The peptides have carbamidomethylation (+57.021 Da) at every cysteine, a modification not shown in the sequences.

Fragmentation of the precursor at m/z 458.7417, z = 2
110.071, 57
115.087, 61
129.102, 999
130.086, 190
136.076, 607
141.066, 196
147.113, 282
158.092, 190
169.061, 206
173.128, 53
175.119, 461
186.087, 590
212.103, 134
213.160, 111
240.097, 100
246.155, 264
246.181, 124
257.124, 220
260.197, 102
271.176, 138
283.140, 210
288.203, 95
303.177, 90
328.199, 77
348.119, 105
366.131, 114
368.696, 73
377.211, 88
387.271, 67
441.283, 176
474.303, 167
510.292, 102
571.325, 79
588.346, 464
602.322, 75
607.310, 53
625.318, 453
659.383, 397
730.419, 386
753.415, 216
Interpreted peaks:
147.113	y1
260.197	y2
510.292	y4
625.318	y5
753.415	y6
377.211	y6 2+
129.102	y1-H2O
130.086	y1-NH3
607.310	y5-H2O
368.696	y6-NH3 2+
348.119	internal DSY-H2O
366.131	internal DSY
136.076	Y immonium
Assignment: YKDSYLK
Estimated confidence: confident, 99%
Competing matches: none close
Modifications: none
Elemental formula: C43H65N9O13
Precursor error: -1.5 ppm
Bonds covered: 5 of 6
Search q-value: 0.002
Protein match: Nebulin (Neb, A0A571BF58)

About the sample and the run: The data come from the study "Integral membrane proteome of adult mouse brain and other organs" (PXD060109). Derived from Mus musculus. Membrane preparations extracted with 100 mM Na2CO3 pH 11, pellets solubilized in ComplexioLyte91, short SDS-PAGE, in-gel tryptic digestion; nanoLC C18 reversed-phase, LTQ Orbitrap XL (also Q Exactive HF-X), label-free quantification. Recorded for this sample: genotype: wild type; material: skeletal muscle; extract: integral membrane fraction (carbonate-extracted); time: adult. Enzyme used for proteolysis: trypsin.